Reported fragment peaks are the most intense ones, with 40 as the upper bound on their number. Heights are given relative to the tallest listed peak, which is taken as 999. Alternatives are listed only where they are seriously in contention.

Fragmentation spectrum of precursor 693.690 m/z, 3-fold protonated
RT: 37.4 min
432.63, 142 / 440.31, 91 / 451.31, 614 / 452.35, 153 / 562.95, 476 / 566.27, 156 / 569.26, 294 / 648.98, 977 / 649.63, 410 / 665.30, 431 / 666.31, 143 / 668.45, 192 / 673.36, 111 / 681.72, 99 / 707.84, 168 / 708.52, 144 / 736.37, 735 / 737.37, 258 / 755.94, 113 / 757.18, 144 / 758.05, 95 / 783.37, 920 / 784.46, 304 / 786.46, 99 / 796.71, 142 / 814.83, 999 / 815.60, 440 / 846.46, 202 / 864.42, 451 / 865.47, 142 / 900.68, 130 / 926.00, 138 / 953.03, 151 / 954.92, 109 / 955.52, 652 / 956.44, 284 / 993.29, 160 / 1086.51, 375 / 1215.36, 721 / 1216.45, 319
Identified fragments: b4 = 440.31, y3 = 451.31, y3+i = 452.35, y9^2 = 562.95, y4 = 566.27, b5 = 569.26, y11^2 = 648.98, y5 = 665.30, y5+i = 666.31, b6 = 668.45, b13^2 = 707.84, y6 = 736.37, y6+i = 737.37, y13^2 = 755.94, b14^2 = 757.18, b7 = 783.37, b7+i = 784.46, b15^2 = 814.83, y7-H2O = 846.46, y7 = 864.42, y7+i = 865.47, b17^2 or y17-H2O^2 = 953.03, b9 = 955.52, b9+i = 956.44, b10 = 1086.51
Potential peptides:
1. RALVEVDGDMEKAVDYLR, 99%
Modified residues: none
Elemental formula: C89H147N25O30S
Theoretical neutral mass: 2078.0466 Da
Explained intensity: 74%
Bonds covered: 11 of 17

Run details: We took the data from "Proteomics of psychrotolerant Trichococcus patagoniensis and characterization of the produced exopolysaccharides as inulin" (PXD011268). Organism(s): Trichococcus patagoniensis. The sample: strain: DSM 18806T; material: cells; treatment: growth at 30 °C; extract: French press lysate, in-gel tryptic digest; fraction: gel slice c. Protein digestion was performed with trypsin. Mass spectrometer LTQ Orbitrap, fragmentation CID. Fragment masses are of low resolution, good to about 0.5 m/z.